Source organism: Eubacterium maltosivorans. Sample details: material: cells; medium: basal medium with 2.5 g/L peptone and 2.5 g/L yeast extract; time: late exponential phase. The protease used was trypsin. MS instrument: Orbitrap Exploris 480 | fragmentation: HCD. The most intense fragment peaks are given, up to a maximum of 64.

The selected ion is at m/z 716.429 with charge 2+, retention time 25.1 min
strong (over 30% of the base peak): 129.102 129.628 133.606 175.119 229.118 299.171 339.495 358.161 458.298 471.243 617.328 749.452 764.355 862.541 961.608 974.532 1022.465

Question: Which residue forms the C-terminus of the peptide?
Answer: K = lysine.

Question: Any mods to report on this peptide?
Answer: No modifications to list.

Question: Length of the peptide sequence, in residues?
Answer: 12 residues in total.

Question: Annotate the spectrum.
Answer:
458.298 y4
749.452 y6 +YK
862.541 y7 +L
961.608 y8 +V
229.118 b2 +ID
358.161 b3 +E
471.243 b4 +I
129.102 y1-18

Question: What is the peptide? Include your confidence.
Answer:
* IDEIVLYKPLTK, probability 0.99

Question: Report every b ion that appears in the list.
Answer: b2, b3 and b4.